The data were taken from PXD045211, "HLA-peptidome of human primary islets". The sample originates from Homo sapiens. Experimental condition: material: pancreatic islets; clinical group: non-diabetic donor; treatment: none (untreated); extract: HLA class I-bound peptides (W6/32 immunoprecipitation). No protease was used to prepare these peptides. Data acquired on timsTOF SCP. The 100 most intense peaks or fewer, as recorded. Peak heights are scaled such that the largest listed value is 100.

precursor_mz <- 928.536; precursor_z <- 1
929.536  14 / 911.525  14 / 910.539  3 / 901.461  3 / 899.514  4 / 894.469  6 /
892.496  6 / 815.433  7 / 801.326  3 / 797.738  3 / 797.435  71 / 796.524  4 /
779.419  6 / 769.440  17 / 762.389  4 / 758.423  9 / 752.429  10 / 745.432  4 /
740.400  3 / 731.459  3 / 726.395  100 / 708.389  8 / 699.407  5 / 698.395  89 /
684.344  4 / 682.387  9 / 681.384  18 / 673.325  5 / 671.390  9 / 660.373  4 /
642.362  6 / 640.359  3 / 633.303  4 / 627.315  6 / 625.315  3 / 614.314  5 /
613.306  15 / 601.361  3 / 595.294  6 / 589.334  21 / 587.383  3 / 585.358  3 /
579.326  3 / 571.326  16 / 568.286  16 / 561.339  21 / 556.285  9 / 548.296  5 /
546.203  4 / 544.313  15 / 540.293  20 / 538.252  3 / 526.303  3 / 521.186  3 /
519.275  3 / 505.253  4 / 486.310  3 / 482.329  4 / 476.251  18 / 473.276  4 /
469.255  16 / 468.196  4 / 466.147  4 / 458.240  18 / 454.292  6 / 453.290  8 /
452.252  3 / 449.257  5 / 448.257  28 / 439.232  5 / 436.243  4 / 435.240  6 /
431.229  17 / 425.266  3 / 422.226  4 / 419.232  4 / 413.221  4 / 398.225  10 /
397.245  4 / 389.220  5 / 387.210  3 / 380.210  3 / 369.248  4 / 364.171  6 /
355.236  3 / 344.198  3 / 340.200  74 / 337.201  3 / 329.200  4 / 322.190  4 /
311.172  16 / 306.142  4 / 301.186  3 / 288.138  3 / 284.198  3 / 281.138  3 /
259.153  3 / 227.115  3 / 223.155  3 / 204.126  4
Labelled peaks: SAF-H2O internal (288.138), SAF internal (306.142), b4-H2O (311.172), y3-H2O (322.190), y3 (340.200), FLH internal (398.225), LSAF internal (419.232), a5 (448.257), a5 iso1 (449.257), y4 (453.290), b5-H2O (458.240), AFLH internal (469.255), b5 (476.251), a6 (561.339), b6-H2O (571.326), b6 (589.334), y6 (671.390), a7 (698.395), a7 iso1 (699.407), b7-H2O (708.389), b7 (726.395), y7 (758.423), a8 (769.440), b8-H2O (779.419), b8 (797.435)
Proposed peptide: GLSAFLHAL (prob. 0.75); GLSAFLHAI (prob. 0.25)
These differ only by I and L, which have the same mass.
Precursor neutral mass: 927.529 Da